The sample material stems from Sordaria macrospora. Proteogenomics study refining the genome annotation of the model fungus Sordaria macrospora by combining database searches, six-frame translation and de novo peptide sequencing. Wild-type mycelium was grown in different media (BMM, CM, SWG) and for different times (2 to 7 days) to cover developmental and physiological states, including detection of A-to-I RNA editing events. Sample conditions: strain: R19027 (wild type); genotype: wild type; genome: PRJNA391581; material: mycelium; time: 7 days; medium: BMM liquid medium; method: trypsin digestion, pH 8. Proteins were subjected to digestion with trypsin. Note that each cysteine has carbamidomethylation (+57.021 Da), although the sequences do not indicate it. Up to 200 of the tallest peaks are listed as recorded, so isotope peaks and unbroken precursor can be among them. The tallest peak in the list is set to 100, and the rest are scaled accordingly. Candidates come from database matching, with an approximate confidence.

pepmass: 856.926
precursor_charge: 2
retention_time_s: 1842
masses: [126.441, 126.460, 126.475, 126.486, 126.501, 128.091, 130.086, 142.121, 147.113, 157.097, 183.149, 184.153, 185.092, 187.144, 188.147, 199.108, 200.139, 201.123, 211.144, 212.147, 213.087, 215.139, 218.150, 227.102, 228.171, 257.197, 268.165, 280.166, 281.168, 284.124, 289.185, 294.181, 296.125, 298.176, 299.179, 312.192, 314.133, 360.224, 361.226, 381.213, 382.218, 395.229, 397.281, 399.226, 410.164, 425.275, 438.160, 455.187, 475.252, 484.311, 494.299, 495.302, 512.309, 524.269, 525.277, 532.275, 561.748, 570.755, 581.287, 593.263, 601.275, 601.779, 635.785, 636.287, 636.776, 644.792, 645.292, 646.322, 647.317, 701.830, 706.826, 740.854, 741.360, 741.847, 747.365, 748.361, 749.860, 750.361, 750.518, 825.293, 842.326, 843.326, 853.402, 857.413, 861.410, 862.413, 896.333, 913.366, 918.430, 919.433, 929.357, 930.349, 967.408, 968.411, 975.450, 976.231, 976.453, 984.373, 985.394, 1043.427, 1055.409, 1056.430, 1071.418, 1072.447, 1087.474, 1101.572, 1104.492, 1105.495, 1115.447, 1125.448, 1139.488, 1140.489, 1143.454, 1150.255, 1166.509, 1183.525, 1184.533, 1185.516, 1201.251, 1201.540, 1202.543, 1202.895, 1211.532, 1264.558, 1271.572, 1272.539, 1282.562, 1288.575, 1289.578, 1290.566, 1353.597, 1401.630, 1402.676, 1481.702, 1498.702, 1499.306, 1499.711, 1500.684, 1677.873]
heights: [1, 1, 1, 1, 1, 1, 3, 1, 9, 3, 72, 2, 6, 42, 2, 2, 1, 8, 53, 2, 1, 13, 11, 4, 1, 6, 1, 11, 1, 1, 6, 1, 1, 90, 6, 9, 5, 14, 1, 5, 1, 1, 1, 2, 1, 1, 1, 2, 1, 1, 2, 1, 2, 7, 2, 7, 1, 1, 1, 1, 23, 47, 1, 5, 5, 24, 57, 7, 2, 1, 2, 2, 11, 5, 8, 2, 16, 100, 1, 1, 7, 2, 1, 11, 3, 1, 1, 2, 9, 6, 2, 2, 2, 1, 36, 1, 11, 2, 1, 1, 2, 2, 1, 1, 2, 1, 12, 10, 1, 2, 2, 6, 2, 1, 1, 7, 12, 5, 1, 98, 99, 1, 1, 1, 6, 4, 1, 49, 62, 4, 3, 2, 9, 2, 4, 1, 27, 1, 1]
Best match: TIPISPEGGNTNGDAAAK
Match confidence: 0.99
Mods: none | Elemental formula: C71H117N21O28 | Matched intensity: 58% | Observed mass: 1711.837 Da | Specificity: one end was not made by the enzyme
Matched peaks: 130.086 [y1-NH3], 147.113 [y1], 187.144 [a2], 188.147 [a2 isotope], 200.139 [y2-H2O], 201.123 [y2-NH3], 215.139 [b2], 218.150 [y2], 280.166 [int. PIS-H2O], 281.168 [int. PIS-H2O isotope], 284.124 [int. PEG], 289.185 [y3], 294.181 [b3-H2O], 296.125 [int. SPE-H2O], 298.176 [int. PIS], 299.179 [int. PIS isotope], 312.192 [b3], 314.133 [int. SPE], 360.224 [y4], 361.226 [y4 isotope], 395.229 [int. PISP], 397.281 [a4], 425.275 [b4], 455.187 [int. PEGGN], 475.252 [y5], 484.311 [a5], 494.299 [b5-H2O], 495.302 [b5-H2O isotope], 512.309 [b5], 524.269 [int. PISPE], 525.277 [int. PISPE isotope], 532.275 [y6], 601.275 [y13++], 635.785 [y14-H2O++], 644.792 [y14++], 646.322 [y7], 740.854 [y16-H2O++], 747.365 [y8], 749.860 [y16++], 861.410 [y9], 862.413 [y9 isotope], 918.430 [y10], 919.433 [y10 isotope], 975.450 [y11], 976.453 [y11 isotope], 1087.474 [y12-NH3], 1104.492 [y12], 1105.495 [y12 isotope], 1183.525 [y13-H2O], 1201.540 [y13], 1202.543 [y13 isotope], 1288.575 [y14], 1289.578 [y14 isotope], 1481.702 [y16-NH3], 1498.702 [y16]